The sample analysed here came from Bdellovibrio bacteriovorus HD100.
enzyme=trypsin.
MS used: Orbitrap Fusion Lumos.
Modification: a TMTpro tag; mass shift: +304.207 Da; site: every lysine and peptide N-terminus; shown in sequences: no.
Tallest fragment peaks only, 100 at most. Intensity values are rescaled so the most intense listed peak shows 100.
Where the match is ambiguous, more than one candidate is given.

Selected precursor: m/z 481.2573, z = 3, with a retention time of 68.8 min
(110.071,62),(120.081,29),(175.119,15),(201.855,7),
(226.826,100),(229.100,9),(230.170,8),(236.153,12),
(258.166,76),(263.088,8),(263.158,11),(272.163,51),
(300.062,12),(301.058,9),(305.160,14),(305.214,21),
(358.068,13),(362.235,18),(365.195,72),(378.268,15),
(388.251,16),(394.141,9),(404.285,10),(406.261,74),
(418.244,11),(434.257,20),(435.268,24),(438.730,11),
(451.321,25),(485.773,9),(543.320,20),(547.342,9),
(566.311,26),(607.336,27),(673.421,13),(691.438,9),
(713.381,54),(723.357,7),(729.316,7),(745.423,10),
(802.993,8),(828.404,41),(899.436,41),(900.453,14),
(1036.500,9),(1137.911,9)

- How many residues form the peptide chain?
  9 residues in total.

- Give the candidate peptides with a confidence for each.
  {"THADFMLFR": "secure"}

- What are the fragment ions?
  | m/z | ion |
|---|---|
| 406.261 | b1 |
| 365.195 | b4++ |
| 110.071 | Imm-H |
| 713.381 | y5 |
| 272.163 | b2++ |
| 828.404 | y6 |
| 899.436 | y7 |
| 120.081 | Imm-F |
| 566.311 | y4 |
| 435.268 | y3 |
| 305.214 | tag ion |
| 543.320 | b2 |
| 175.119 | y1 |
| 378.268 | a1 |
| 305.160 | y2-NH3 |
| 438.730 | b5++ |
| 263.158 | b2-H2O++ |
| 418.244 | y3-NH3 |
| 394.141 | int(DFM) |
| 1036.500 | y8 |

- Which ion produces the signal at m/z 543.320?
  The ion at m/z 543.320 is b2, corresponding to the first 2 residues (TH), charge 1+.

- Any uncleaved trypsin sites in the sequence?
  No missed sites.